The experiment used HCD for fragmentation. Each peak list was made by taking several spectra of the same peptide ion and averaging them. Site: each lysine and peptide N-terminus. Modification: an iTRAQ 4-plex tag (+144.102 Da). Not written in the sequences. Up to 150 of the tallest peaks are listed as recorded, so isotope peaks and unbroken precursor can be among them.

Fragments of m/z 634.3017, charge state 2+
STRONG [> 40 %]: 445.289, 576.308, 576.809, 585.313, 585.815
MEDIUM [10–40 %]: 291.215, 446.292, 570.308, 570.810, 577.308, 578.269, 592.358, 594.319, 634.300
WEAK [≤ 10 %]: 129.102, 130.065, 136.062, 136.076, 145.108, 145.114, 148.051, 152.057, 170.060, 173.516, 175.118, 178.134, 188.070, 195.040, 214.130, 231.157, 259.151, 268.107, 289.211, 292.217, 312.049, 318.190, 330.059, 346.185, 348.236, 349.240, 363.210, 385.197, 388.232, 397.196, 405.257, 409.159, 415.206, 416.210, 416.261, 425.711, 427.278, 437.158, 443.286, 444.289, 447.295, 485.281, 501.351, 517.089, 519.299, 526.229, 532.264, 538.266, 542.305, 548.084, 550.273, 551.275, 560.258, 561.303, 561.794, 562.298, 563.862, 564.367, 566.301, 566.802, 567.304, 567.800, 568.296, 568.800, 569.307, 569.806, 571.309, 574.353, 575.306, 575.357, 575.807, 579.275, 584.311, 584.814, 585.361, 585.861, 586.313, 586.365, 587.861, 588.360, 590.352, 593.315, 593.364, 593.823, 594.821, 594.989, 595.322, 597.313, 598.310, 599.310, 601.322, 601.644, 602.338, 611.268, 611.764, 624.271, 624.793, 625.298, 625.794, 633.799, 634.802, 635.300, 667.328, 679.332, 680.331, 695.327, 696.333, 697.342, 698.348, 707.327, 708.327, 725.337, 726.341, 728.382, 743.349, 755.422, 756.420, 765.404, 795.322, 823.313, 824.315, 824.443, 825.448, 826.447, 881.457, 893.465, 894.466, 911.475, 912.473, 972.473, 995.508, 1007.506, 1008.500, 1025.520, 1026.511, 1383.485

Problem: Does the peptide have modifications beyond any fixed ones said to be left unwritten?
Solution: Yes. Present: phosphorylation on S3.

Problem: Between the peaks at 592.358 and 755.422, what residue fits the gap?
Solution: A difference of 163.064 is observed; it matches tyrosine (Y), residue mass 163.063.

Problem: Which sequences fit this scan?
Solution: NSS[Phospho]YFPGK
Match confidence: secure, 98%

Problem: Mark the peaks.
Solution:
136.076	immonium Y
145.108	intact tag
231.157	a1
259.151	b1
291.215	y1
292.217	y1 iso1
318.190	a2
346.185	b2
348.236	y2
349.240	y2 iso1
415.206	b3-H3PO4
416.210	b3-H3PO4 iso1
427.278	y3-H2O
445.289	y3
446.292	y3 iso1
447.295	y3 iso2
574.353	y4-H2O
575.357	y4-H2O iso1
578.269	b4-H3PO4
579.275	b4-H3PO4 iso1
585.313	prec-H3PO4++
585.815	prec-H3PO4++ iso1
586.313	prec-H3PO4++ iso2
592.358	y4
593.364	y4 iso1
625.298	prec-H2O++
625.794	prec-H2O++ iso1
634.300	prec++
634.802	prec++ iso1
635.300	prec++ iso2
725.337	b5-H3PO4
726.341	b5-H3PO4 iso1
755.422	y5
756.420	y5 iso1
795.322	a5
823.313	b5
824.315	b5 iso1
824.443	y6-H3PO4
825.448	y6-H3PO4 iso1
826.447	y6-H3PO4 iso2
911.475	y7-H3PO4
912.473	y7-H3PO4 iso1

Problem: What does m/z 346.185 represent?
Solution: The ion b2 gives the peak at m/z 346.185; it corresponds to the first 2 residues (NS), charge 1+.

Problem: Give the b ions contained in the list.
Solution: b1, b2 and b5.

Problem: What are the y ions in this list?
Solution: y1, y2, y3, y4 and y5.